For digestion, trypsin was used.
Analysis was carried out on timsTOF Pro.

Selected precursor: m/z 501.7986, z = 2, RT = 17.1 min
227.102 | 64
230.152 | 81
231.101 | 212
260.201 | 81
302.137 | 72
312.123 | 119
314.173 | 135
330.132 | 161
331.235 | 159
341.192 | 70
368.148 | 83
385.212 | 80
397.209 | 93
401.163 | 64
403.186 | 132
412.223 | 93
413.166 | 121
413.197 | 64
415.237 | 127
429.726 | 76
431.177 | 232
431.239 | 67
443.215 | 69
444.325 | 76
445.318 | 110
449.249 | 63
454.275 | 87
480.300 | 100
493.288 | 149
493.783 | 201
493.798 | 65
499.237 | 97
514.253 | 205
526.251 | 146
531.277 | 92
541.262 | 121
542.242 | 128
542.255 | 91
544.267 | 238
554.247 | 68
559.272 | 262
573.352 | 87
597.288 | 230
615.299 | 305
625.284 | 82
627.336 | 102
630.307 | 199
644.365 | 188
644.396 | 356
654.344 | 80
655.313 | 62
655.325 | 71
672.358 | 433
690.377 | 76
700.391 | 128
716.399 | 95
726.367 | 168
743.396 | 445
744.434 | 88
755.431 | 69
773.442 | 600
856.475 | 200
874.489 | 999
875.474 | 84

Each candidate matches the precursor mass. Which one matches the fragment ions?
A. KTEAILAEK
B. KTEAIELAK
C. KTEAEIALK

Answer: C

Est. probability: 99%
Annotated peaks:
260.201	y2
331.235	y3
444.325	y4
573.352	y5
644.396	y6
773.442	y7
874.489	y8
230.152	b2
559.272	b5
672.358	b6
743.396	b7
856.475	b8
755.431	y7-18
412.223	b4-18
413.197	b4-17
541.262	b5-18
542.242	b5-17
654.344	b6-18
655.325	b6-17
726.367	b7-17
531.277	a5
644.365	a6
493.288	p-17(2+)
302.137	int TEA
314.173	int AEI
330.132	int EAE
385.212	int AEIA
431.177	int TEAE
443.215	int EAEI